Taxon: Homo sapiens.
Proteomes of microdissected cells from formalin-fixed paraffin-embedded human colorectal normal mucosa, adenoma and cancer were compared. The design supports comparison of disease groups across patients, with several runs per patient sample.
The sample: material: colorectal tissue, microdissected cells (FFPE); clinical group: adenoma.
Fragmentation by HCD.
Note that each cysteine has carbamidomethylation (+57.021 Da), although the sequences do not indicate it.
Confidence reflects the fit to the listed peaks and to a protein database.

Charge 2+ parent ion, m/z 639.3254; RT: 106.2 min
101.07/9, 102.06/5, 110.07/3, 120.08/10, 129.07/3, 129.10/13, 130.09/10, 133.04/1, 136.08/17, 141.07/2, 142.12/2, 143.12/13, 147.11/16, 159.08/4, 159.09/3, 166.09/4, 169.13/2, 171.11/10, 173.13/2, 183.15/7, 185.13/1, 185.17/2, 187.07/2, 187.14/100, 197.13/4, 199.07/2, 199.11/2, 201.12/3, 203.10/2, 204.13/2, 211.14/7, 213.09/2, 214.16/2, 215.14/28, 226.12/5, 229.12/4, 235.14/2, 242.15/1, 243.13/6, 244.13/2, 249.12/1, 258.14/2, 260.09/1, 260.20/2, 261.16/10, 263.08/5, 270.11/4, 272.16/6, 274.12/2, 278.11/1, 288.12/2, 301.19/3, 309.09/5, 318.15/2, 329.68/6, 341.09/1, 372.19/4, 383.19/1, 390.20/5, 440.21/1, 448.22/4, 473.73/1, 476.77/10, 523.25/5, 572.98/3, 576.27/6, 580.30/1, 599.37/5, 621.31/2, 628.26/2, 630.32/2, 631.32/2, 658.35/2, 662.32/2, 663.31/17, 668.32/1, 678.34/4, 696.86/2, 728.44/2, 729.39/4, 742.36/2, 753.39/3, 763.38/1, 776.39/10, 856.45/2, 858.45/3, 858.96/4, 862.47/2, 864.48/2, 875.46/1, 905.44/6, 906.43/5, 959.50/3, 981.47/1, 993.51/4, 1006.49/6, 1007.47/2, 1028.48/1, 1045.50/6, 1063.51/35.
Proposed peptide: TLGTEISWENK (99%)
Chemical formula: C56H88N14O20 | Monoisotopic mass: 1276.6299 Da | Error: +4.9 ppm | Intensity explained: 62% | Bond coverage: 9 of 10 | Protein match: Non-selective voltage-gated ion channel VDAC3 (VDAC3, Q9Y277) | Measured neutral mass: 1276.636 Da
Labelled peaks: 147.11 [y1] | 261.16 [y2] | 390.20 [y3] | 576.27 [y4] | 663.31 [y5] | 776.39 [y6] | 905.44 [y7] | 1006.49 [y8] | 1063.51 [y9] | 215.14 [b2] | 272.16 [b3] | 129.10 [y1-H2O] | 130.09 [y1-NH3] | 244.13 [y2-NH3] | 372.19 [y3-H2O] | 1045.50 [y9-H2O] | 523.25 [y9-H2O^2] | 197.13 [b2-H2O] | 187.14 [a2] | 141.07 [int(GT-H2O)] | 143.12 [int(LG-CO)] | 159.08 [int(GT)] | 171.11 [int(LG)] | 173.13 [int(IS-CO)] | 201.12 [int(IS)] | 243.13 [int(EI)] | 270.11 [int(GTE-H2O)] | 274.12 [int(SW)] | 288.12 [int(GTE)] | 102.06 [imm(E)] | 159.09 [imm(W)]